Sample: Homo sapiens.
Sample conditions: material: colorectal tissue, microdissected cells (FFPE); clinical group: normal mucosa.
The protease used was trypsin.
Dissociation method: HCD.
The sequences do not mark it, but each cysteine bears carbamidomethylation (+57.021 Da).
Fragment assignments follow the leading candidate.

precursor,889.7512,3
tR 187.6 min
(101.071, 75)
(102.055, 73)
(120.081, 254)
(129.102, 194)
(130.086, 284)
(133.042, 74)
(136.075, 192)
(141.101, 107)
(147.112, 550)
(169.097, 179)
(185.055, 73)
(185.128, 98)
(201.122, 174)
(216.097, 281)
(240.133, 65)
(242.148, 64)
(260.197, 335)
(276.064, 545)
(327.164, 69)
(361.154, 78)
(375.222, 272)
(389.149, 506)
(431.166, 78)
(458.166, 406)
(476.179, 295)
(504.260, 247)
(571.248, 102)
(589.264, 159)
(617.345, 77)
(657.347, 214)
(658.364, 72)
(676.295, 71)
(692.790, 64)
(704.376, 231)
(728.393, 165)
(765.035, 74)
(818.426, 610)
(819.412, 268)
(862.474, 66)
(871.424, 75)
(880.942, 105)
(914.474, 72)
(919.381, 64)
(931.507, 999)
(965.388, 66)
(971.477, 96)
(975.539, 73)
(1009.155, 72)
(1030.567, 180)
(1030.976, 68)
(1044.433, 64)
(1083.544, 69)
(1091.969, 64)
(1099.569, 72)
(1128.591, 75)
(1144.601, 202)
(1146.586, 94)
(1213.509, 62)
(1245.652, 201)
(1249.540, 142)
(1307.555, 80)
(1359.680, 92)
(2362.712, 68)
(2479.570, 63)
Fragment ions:
101.071  immonium Q
102.055  immonium E
129.102  y1-H2O
130.086  y1-NH3
133.042  a1
147.112  y1
201.122  internal LS
216.097  internal SQ
260.197  y2
276.064  b2
361.154  a3
375.222  y3
389.149  b3
458.166  b4-H2O
476.179  b4
504.260  y4
571.248  b5-H2O
589.264  b5
617.345  y5
676.295  b6
704.376  y6
818.426  y7
914.474  y8-NH3
919.381  b9
931.507  y8
1030.567  y9
1030.976  y20-H2O 2+
1245.652  y11
Proposed peptides:
1. CDLSLSGGESSSQNTNVLNSLEDLK | firm, 99%
Modifications: only the fixed ones
Formula: C107H179N31O46S
Error: -0.9 ppm
Intensity explained: 66%
Protein: Damage-control phosphatase ARMT1 (ARMT1, Q9H993)
Precursor neutral mass: 2666.232 Da